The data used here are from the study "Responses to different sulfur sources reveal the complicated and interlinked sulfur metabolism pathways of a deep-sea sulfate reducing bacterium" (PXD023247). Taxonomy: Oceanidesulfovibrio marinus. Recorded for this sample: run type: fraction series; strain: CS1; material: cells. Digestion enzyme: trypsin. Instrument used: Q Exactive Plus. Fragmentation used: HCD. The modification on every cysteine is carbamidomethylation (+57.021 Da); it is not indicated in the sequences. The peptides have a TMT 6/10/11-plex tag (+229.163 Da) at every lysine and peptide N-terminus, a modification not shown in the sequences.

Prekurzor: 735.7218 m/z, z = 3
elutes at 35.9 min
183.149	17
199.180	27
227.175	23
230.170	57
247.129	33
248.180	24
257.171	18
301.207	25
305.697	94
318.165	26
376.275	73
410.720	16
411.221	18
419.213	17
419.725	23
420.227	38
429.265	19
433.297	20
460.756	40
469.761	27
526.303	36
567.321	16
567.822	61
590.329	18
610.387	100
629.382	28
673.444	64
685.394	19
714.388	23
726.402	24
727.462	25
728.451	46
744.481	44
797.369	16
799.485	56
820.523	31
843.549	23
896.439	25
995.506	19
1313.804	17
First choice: M[Oxidation]SAFDVVM[Oxidation]NEPIPHK
Assignment confidence: 99%
Competing matches: none in contention
PTMs: oxidation on M1 and oxidation on M8 | Calculated monoisotopic mass: 2204.1375 Da | Share of listed intensity explained: 34% | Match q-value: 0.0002 | Protein: Phosphoribosylaminoimidazole-succinocarboxamide synthase (purC, A0ABX6NNK1) | Protein positions: 39-53 | Order not fixed by the main ion series: M1-D5, M8-E10, P11-I12
Fragment matches: 376.28 [y1], 257.17 [y2^2], 610.39 [y3], 305.70 [y3^2], 820.52 [y5], 797.37 [b5], 896.44 [b6], 995.51 [b7], 714.39 [prec-CH4SO^3], 230.17 [whole tag]
Further peaks fit a co-eluting peptide: AQSLVAPSLK (2+), giving 429.27 [b2], 629.38 [b4], 673.44 [y4], 728.45 [b5], 744.48 [y5], 799.49 [b6], 843.55 [y6]